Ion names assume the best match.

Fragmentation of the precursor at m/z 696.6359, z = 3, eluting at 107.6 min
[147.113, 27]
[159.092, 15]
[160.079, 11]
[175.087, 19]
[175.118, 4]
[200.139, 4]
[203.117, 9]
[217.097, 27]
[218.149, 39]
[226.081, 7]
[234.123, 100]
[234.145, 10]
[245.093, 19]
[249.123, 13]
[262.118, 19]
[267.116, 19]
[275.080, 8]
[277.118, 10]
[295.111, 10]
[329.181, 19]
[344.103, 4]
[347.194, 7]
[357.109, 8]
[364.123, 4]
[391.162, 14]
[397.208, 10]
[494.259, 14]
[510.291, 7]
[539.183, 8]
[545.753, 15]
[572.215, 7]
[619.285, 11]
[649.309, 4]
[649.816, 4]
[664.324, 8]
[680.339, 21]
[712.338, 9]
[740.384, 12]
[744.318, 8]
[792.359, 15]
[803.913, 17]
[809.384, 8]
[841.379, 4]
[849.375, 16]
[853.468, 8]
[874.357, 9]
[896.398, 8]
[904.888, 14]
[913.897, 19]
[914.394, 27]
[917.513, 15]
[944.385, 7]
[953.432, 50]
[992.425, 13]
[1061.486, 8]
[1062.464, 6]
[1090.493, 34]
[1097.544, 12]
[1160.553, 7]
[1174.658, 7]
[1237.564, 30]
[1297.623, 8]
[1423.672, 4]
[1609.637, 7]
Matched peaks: y1 (147.113); immonium W (159.092); y2-H2O (200.139); y2 (218.149); a2 (234.123); b2-NH3 (245.093); FE-CO internal (249.123); b2 (262.118); NC[Carbamidomethyl] internal (275.080); FE internal (277.118); y3-H2O (329.181); y3 (347.194); b3 (391.162); y4 (494.259); y9++ (545.753); y10++ (619.285); y5 (680.339); y12++ (712.338); y13++ (792.359); y6 (809.384); y14++ (849.375); y15-H2O++ (904.888); y15++ (913.897); y15++ isotope (914.394); y8 (953.432); y9 (1090.493); y10 (1237.564); y12 (1423.672)
Call: NFENC[Carbamidomethyl]SVFHGSEWFEAK, probability 99%
Calculated monoisotopic mass: 2086.8843 Da | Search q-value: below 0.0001 | Source protein: Transcriptional regulator (B9G79_02165, A0A1Z3N4Q6) | Position in protein: 31-47 | Species: Bdellovibrio bacteriovorus | Measured neutral mass: 2086.886 Da | Residues whose order the peaks leave open: N1-F2, S6-V7, G10-S11

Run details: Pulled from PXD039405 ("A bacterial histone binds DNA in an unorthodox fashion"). Sample conditions: organism: Bdellovibrio bacteriovorus; material: cells; extract: whole cell extract; method: Q Exactive, HCD, 120 min gradient. The peptides come from proteins digested with trypsin. Precursor fragmentation: HCD.